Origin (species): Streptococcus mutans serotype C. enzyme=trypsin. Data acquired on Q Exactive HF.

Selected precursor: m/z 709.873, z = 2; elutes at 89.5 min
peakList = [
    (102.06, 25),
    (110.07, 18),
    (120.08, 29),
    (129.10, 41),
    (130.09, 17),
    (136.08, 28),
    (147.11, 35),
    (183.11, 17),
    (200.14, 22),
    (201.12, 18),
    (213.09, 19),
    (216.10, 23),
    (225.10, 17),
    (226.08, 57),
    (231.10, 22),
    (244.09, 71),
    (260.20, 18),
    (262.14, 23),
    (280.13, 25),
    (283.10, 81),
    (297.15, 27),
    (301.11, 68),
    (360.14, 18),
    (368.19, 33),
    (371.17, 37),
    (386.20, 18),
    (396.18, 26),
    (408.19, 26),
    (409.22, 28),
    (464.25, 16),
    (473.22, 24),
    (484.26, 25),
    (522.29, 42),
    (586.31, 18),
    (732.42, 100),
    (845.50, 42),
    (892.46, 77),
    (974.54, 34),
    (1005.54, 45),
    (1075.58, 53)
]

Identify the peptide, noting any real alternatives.
EGNLIC[+57.0215]PILFDK (85%); alternatively ENGLIC[+57.0215]PILFDK (10%)
The order of two neighbouring residues is in doubt.

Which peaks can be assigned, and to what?
a1 102.06
immonium F 120.08
y1-H2O 129.10
y1-NH3 130.09
y1 147.11
y2 262.14
b3-H2O 283.10
b3 301.11
internal IC[+57.0215]P 371.17
b4-H2O 396.18
internal LIC[+57.0215]P 484.26
y4 522.29
y6 732.42
y7 892.46
y8 1005.54